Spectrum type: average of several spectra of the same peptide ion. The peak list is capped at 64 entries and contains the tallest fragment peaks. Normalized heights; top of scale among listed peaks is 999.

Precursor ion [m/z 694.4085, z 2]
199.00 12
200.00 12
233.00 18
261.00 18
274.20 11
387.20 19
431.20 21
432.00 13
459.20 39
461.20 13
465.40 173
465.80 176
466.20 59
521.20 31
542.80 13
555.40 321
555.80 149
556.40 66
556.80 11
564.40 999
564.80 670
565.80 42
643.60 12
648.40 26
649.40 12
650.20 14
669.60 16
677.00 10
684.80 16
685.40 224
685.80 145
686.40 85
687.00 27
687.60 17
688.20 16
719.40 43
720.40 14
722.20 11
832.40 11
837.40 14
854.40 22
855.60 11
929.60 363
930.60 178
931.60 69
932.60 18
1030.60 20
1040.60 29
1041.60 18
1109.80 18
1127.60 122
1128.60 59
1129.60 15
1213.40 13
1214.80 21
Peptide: FLPTPIANFLVR (near certain, 99%)
Modifications: none
Monoisotopic mass: 1386.8024 Da
Share of listed intensity explained: 58%
From protein: All-trans-retinol 13,14-reductase (retsat, Q5BLE8)
Protein's organism: Danio rerio
Peaks accounted for: y2 at 274.20; a4 at 431.20; b4 at 459.20; y8++ at 465.40; y10-H2O++ at 555.40; y10++ at 564.40; y5 at 648.40; y5 M+1 at 649.40; precursor-H2O++ at 685.40; y6 at 719.40; y6 M+1 at 720.40; b8 at 854.40; b8 M+1 at 855.60; y8 at 929.60; y8 M+1 at 930.60; y9 at 1030.60; y10 at 1127.60; y10 M+1 at 1128.60

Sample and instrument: organism=Danio rerio. How were the ions fragmented? By CID. MS2 resolution: low (0.5 m/z tolerance).